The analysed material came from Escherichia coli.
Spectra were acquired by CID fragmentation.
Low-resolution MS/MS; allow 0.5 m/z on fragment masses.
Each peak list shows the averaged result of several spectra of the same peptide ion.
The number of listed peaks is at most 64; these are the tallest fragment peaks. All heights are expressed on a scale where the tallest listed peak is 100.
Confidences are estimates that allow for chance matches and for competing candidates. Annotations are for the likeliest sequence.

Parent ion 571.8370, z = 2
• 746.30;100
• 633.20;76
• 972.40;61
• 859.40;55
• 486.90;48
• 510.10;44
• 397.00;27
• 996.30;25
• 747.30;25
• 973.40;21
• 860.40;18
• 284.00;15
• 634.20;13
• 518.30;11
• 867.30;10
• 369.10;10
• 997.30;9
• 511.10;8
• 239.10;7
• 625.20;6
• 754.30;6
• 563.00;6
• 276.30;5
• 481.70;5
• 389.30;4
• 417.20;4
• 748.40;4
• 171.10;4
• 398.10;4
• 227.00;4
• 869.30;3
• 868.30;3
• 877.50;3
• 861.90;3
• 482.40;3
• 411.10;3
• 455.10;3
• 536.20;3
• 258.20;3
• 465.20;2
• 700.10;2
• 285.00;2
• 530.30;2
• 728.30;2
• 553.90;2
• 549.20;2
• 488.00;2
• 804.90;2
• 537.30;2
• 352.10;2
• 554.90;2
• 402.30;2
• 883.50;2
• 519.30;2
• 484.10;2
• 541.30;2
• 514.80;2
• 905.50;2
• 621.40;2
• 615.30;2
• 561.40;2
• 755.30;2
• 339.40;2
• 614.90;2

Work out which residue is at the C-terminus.
Lysine (K).

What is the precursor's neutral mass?
Result 1141.659 Da; calc: (m/z − 1.00728) × 2.

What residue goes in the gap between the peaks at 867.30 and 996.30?
Gap: 129.00 | Match: glutamate (E) | Residue mass: 129.04

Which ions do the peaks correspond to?
389.30 (y3), 518.30 (y4), 633.20 (y5), 746.30 (y6), 859.40 (y7), 972.40 (y8), 486.90 (y8^2), 536.20 (y9^2), 171.10 (b2), 284.00 (b3), 397.00 (b4), 510.10 (b5), 625.20 (b6), 754.30 (b7), 867.30 (b8), 996.30 (b9), 728.30 (y6-H2O), 369.10 (a4), 398.10 (b4 isotope), 511.10 (b5 isotope), 519.30 (y4 isotope), 634.20 (y5 isotope), 747.30 (y6 isotope), 755.30 (b7 isotope), 860.40 (y7 isotope), 868.30 (b8 isotope), 973.40 (y8 isotope), 997.30 (b9 isotope)

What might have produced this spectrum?
* AVLLLDEIEK, firm

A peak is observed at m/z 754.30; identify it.
The ion b7 gives the peak at m/z 754.30; it corresponds to the first 7 residues (AVLLLDE), charge 1+.

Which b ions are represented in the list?
b2, b3, b4, b5, b6, b7, b8 and b9.

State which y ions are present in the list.
y3, y4, y5, y6, y7, y8 and y9.

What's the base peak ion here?
The ion at m/z 746.30 is y6, corresponding to the last 6 residues (LDEIEK), charge 1+.